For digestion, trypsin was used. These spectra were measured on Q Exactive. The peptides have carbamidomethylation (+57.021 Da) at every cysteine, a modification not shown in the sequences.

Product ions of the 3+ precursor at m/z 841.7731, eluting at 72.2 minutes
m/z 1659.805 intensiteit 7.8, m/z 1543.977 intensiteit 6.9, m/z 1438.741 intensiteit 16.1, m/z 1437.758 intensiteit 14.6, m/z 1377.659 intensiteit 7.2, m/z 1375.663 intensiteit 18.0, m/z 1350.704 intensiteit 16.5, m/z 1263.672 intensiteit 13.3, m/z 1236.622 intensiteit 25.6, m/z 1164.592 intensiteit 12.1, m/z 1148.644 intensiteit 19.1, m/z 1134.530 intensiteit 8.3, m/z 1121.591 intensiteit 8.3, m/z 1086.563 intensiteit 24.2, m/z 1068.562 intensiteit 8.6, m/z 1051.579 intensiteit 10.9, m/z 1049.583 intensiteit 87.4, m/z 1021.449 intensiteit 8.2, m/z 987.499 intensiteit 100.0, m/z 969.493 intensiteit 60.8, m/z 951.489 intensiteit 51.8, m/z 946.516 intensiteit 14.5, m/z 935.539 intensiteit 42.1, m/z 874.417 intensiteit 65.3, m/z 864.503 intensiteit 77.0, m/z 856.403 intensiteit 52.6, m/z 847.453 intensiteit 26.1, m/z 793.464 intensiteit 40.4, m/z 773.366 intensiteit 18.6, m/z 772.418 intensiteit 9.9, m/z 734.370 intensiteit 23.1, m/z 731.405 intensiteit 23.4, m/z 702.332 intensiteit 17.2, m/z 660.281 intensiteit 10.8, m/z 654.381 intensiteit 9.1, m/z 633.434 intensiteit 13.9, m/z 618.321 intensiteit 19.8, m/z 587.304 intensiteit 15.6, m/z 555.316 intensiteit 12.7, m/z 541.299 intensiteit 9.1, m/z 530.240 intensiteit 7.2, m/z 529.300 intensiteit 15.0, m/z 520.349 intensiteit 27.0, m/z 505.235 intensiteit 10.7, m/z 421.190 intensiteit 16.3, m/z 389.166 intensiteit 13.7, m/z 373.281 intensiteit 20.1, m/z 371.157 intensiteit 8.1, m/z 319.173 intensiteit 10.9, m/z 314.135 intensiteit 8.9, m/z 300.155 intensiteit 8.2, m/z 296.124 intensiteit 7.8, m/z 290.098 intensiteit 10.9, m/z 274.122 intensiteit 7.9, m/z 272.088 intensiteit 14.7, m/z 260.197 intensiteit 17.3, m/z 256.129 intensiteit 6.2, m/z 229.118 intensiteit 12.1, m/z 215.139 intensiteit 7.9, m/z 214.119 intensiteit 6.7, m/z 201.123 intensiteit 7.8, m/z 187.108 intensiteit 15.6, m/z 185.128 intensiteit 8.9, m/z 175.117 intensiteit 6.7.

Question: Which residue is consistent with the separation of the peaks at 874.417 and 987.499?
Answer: The residue matching the gap of 113.082 is leucine or isoleucine (L/I), residue mass 113.084.

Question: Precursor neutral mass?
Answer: 2522.297 Da, found by subtracting 1.00728 from the m/z and multiplying the difference by 3.

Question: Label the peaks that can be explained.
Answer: int. VS = 187.108 | a2 = 201.123 | int. VN = 214.119 | int. TI = 215.139 | b2 = 229.118 | y2 = 260.197 | int. SSD-H2O = 272.088 | int. CL = 274.122 | int. SSD = 290.098 | y3 = 373.281 | int. VSSD = 389.166 | int. CLF = 421.190 | y4 = 520.349 | b5 = 587.304 | y5 = 633.434 | b6 = 702.332 | b7 = 773.366 | y6 = 793.464 | b8-H2O = 856.403 | y7 = 864.503 | b8 = 874.417 | y8 = 935.539 | b9-H2O = 969.493 | b9 = 987.499 | y9 = 1049.583 | b10-H2O = 1068.562 | b10 = 1086.563 | y10 = 1148.644 | y11 = 1263.672 | y12 = 1350.704 | b13 = 1375.663 | b16 = 1659.805

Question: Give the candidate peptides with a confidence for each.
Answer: LDTEKDATIVSSDVNAACLFLLK
P(correct): 99%

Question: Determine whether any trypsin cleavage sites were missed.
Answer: After K5; 1 in total.

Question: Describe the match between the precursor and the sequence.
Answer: The computed m/z is 841.7719; the error is therefore +1.5 ppm.

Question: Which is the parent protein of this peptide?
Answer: Uncharacterized protein (FUT82_10870, A0AAE6IUM6, Treponema phagedenis), residues 181 to 203 (other genes whose proteins hold it: 1).

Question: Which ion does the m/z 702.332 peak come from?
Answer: The ion b6 gives the peak at m/z 702.332; it corresponds to the first 6 residues (LDTEKD), charge 1+.